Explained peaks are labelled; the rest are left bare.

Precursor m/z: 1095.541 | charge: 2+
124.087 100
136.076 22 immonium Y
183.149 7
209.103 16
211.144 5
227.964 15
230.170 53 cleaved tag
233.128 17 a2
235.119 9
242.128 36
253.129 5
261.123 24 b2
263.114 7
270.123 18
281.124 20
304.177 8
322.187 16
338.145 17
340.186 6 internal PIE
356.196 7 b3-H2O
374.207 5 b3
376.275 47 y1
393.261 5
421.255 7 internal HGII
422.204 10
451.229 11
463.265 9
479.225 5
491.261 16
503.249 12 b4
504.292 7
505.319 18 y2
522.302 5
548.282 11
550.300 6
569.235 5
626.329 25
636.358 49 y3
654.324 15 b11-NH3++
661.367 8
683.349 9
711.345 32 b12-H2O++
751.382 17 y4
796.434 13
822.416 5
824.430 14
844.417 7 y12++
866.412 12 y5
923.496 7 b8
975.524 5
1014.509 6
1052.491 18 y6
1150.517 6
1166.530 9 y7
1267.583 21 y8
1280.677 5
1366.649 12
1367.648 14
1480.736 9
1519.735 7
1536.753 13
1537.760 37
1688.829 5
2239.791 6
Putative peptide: YPIEHGIITNWDDMEK(tmt)
Confidence: 99%
Modifications: a TMT 6/10/11-plex tag on K16; Molecular formula: C96[13C]4H149N22[15N]O30S; Calculated mass: 2189.0666 Da; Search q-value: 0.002; Neutral mass: 2189.067 Da

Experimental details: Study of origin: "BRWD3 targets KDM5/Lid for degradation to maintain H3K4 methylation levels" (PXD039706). Sample from Drosophila melanogaster. Experimental condition: material: embryos; time: 18-24 h after egg laying; extract: anti-HA immunoprecipitation; mixed conditions: BRWD3-HA IP and Oregon-R control IP, 3 replicates each. Digest: trypsin. MS/MS on Orbitrap Fusion, fragmentation by HCD.